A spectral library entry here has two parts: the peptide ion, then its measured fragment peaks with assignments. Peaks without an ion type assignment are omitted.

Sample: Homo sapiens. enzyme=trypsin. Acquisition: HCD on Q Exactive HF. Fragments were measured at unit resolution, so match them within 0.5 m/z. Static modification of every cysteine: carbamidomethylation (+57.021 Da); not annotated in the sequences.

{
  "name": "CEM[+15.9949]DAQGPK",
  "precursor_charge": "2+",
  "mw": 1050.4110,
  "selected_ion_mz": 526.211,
  "mass": [129.1, 133.1, 147.2, 226.2, 244.1, 262.1, 290.1, 301.2, 429.3, 437.2, 500.3, 517.4, 615.3, 616.4, 762.4, 763.5, 891.4],
  "intensity": [100, 73, 33, 39, 64, 90, 43, 92, 35, 22, 76, 70, 94, 23, 73, 30, 20],
  "assignment": ["y(1)-H2O", "a(1)", "y(1)", "y(2)-H2O", "y(2)", "a(2)", "b(2)", "y(3)", "y(4)", "b(3)", "y(5)", "p-H2O 2+", "y(6)", "y(6) iso1", "y(7)", "y(7) iso1", "y(8)"]
}
Estimated confidence: very strong, 99%

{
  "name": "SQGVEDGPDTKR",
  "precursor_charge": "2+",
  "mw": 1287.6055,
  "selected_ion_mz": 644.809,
  "mass": [157.1, 175.1, 199.2, 216.1, 256.1, 273.1, 303.2, 337.2, 344.2, 355.2, 404.3, 459.5, 616.4, 673.4, 674.4, 788.5, 789.4, 899.5, 900.5, 917.5, 918.5, 1073.5, 1074.6],
  "intensity": [14, 59, 20, 75, 13, 78, 17, 17, 22, 13, 44, 18, 18, 100, 51, 42, 26, 25, 14, 63, 43, 70, 56],
  "assignment": ["y(1)-H2O", "y(1)", "b(2)-NH3", "b(2)", "b(3)-NH3", "b(3)", "y(2)", "y(6) 2+", "a(4)", "b(4)-NH3", "y(3)", "y(8) 2+", "y(5)", "y(6)", "y(6) iso1", "y(7)", "y(7) iso1", "y(8)-H2O", "y(8)-H2O iso1", "y(8)", "y(8) iso1", "y(10)", "y(10) iso1"]
}
Estimated confidence: very strong, 99%